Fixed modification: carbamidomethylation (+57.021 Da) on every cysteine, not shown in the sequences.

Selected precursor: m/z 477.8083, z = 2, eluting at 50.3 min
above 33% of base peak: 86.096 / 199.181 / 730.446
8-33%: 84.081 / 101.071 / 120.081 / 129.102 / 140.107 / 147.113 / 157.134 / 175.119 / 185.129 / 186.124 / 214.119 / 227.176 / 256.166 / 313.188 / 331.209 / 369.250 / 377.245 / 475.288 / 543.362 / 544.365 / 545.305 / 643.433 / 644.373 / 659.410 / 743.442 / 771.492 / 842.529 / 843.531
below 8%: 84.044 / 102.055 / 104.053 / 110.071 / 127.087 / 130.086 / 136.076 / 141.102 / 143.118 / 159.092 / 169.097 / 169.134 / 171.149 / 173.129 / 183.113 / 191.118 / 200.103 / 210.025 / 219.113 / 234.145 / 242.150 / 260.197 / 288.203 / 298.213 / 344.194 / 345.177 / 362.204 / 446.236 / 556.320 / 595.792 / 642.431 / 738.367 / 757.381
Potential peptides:
1. IAQVAK[Propionyl]IR: 55%
Observed mass: 953.602 Da
Interpreted peaks:
175.119: y1 +R
288.203: y2 +I
543.362: y4 +AK[Propionyl]
642.431: y5 +V
185.129: b2 +IA
313.188: b3 +Q
157.134: a2
369.250: AK[Propionyl]I internal
84.044: Q-NH3 immonium
86.096: L/I immonium
101.071: Q immonium

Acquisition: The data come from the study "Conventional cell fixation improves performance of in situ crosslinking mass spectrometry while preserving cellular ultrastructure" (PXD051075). The study's record names Escherichia coli and Homo sapiens. Recorded for this sample: strain: A549; material: cells; treatment: no fixation; dose: 1 mM labeling reagent; time: 30 min labeling; medium: Ham's F-12K with 10% FBS. For digestion, trypsin was used. The fragmentation method was HCD, and the measurements were made on Orbitrap Eclipse.